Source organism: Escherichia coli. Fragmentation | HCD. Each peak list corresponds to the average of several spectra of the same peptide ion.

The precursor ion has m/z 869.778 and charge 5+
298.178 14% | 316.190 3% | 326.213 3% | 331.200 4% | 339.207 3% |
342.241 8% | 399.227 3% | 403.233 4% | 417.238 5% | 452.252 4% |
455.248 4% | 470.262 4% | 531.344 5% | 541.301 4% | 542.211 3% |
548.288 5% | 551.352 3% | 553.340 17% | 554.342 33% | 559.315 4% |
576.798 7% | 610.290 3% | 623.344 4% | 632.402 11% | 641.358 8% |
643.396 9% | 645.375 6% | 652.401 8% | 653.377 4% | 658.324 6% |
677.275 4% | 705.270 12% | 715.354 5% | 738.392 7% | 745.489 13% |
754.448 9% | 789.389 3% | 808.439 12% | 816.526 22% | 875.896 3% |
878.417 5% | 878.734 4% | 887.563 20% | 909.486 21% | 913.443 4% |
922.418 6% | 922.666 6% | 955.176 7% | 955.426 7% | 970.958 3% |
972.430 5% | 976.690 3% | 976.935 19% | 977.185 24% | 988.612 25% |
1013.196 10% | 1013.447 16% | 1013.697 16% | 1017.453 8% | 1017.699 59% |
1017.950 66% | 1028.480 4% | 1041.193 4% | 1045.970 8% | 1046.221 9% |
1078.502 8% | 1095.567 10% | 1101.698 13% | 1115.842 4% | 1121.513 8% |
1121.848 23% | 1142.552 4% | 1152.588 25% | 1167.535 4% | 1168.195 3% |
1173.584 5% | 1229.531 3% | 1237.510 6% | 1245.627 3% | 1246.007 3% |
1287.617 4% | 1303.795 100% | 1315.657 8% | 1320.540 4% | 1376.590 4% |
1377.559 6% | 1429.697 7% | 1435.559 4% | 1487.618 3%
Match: YLYSMGEHPSTSDQDN[Deamidated]SFKTDDFTFN[Deamidated]YGWTYNKLDR [fair]; YLYSMGEHPSTSDQ[Deamidated]DN[Deamidated]SFKTDDFTFNYGWTYNKLDR [speculative]; YLYSMGEHPSTSDQ[Deamidated]DNSFKTDDFTFN[Deamidated]YGWTYNKLDR [speculative]
Peak identities, taking the likeliest candidate:
403.233,y(3)
455.248,y(7)²⁺
548.288,y(8)²⁺
576.798,y(9)²⁺
645.375,y(5)
658.324,y(10)²⁺
789.389,y(12)²⁺
808.439,y(6)
878.734,y(21)³⁺
909.486,y(7)
913.443,y(14)²⁺
970.958,y(15)²⁺
972.430,b(25)³⁺
1028.480,y(16)²⁺
1095.567,y(8)
1152.588,y(9)
1315.657,y(10)